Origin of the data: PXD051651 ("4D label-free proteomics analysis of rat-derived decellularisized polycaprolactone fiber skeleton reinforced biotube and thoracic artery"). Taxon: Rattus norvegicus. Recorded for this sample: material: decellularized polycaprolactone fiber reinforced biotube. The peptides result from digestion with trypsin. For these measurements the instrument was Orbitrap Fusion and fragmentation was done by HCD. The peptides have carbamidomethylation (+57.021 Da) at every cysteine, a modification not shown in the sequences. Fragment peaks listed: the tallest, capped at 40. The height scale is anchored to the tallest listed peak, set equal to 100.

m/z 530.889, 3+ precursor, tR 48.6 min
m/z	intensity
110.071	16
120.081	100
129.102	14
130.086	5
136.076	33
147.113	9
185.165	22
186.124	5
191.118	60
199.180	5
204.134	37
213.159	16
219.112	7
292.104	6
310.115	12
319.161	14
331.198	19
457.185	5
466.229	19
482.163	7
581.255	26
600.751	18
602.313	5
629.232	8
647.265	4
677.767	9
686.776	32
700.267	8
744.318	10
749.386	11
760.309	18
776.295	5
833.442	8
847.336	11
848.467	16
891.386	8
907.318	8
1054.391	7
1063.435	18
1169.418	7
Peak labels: 147.113 y1 +K, 204.134 y2 +G, 319.161 y3 +D, 466.229 y4 +F, 581.255 y5 +D, 744.318 y6 +Y, 891.386 y7 +F, 1063.435 y9 +GD, 600.751 y10²⁺ +H, 686.776 y12²⁺ +GD, 760.309 y13²⁺ +F, 219.112 b2 +AF, 700.267 b7, 847.336 b8 +F, 129.102 y1-H2O, 130.086 y1-NH3, 186.124 y2-H2O, 677.767 y12-H2O²⁺, 191.118 a2, 310.115 int GDH, 457.185 int FGDH, 110.071 immonium H, 120.081 immonium F, 136.076 immonium Y
Peptide candidates:
- AFGDHGDFYDFDGK [firm, 99%]
Formula: C73H91N17O24
Backbone bonds with an ion: 11 of 13
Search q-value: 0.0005
Source protein: Macrophage metalloelastase (Mmp12, Q63341)
Position in protein: 160-173
Protein's organism: Rattus norvegicus
Residues whose order the peaks leave open: G3-D4, G6-D7